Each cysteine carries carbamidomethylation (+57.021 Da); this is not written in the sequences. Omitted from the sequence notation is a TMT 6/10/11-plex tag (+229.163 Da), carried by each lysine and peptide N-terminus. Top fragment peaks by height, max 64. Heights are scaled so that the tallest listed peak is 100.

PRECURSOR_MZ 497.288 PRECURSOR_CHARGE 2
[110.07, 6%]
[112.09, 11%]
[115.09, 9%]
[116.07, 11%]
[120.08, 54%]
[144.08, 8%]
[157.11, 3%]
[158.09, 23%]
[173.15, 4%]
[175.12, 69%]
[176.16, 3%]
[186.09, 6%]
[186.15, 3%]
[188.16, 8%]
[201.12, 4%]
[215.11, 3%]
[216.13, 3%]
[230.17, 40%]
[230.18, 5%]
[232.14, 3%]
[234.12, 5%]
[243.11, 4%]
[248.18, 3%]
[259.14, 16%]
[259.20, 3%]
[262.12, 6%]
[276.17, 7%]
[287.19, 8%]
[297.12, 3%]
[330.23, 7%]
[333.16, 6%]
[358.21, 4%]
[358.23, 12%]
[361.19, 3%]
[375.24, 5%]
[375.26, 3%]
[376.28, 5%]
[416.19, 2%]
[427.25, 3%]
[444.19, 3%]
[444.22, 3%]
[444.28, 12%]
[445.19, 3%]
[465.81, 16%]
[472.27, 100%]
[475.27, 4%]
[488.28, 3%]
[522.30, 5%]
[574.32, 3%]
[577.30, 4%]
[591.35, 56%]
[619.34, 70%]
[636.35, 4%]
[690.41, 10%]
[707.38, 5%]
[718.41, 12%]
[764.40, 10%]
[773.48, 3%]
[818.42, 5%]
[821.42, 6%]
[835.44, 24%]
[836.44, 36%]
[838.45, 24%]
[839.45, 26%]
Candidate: GANFVTR
Certainty: near certain, 99%
Modified residues: only the fixed ones
Molecular formula: C41[13C]4H73N12[15N]O12
Theoretical neutral mass: 992.5606 Da
Cleavages seen: 6 of 6
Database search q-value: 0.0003
Source protein: GDP-mannose 4,6 dehydratase (GMDS, O60547)
Position in protein: 215-221
Taxon: Homo sapiens
Precursor neutral mass: 992.561 Da
Residues whose order the peaks leave open: none
Assigned peaks:
- 175.12: y1+
- 276.17: y2+
- 375.24: y3+
- 522.30: y4+
- 636.35: y5+
- 707.38: y6+
- 287.19: b1+
- 358.23: b2+
- 472.27: b3+
- 619.34: b4+
- 718.41: b5+
- 157.11: y1-H2O+
- 158.09: y1-NH3+
- 259.14: y2-NH3+
- 358.21: y3-NH3+
- 259.20: a1+
- 330.23: a2+
- 444.28: a3+
- 591.35: a4+
- 690.41: a5+
- 488.28: prec-H2O++
- 186.09: AN internal
- 201.12: VT internal
- 234.12: NF-CO internal
- 262.12: NF internal
- 333.16: ANF internal
- 361.19: NFV internal
- 112.09: Imm-R-NH3
- 120.08: Imm-F
- 230.17: cleaved tag

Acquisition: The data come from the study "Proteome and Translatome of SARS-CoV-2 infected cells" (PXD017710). Source species: Homo sapiens. Proteolytic enzyme: trypsin. Fragmentation: HCD; instrument: Q Exactive HF.